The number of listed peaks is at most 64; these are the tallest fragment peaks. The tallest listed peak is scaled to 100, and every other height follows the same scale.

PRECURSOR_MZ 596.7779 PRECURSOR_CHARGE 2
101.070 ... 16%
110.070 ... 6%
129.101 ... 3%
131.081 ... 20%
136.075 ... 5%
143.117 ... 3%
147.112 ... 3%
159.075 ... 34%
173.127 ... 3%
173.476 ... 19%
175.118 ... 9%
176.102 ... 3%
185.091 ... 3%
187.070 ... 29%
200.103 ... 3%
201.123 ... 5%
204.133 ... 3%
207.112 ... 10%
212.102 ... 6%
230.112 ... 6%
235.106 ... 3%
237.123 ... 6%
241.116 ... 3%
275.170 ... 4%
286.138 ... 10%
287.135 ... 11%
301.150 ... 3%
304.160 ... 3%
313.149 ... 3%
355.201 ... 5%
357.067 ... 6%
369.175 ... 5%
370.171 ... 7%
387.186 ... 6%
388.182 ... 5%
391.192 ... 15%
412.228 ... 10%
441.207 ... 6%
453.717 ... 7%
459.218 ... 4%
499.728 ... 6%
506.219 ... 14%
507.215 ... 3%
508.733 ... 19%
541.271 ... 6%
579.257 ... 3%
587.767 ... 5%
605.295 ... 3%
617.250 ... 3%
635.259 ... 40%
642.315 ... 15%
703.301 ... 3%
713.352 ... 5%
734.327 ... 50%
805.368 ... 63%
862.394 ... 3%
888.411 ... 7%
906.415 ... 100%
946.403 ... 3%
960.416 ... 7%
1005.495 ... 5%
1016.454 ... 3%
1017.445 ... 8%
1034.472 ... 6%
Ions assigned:
175.12 y1
304.16 y2
391.19 y3
506.22 y4
635.26 y5
734.33 y6
805.37 y7
906.42 y8
453.72 y8++
1034.47 y9
159.08 b2
287.14 b3
388.18 b4
459.22 b5
617.25 y5-H2O
888.41 y8-H2O
1016.45 y9-H2O
1017.45 y9-NH3
508.73 y9-H2O++
370.17 b4-H2O
441.21 b5-H2O
131.08 a2
587.77 p-H2O++
200.10 int. AQ
212.10 int. QT-H2O
230.11 int. QT
301.15 int. AQT
101.07 Q immonium
Rank 1: SAQTAVEDSER [near certain, 99%]
Modifications: none
Monoisotopic mass: 1191.5368 Da
Precursor mass error: +3.8 ppm
Bond coverage: 9 of 10
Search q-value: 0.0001
Order taken from the database: S1-A2

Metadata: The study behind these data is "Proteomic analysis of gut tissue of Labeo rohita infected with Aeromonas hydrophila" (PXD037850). The sample material stems from Labeo rohita. Sample conditions: material: intestine tissue; treatment: vehicle (PBS injection); time: 48 hours post infection. Digest: trypsin. Instrument and fragmentation method: Orbitrap Fusion, HCD.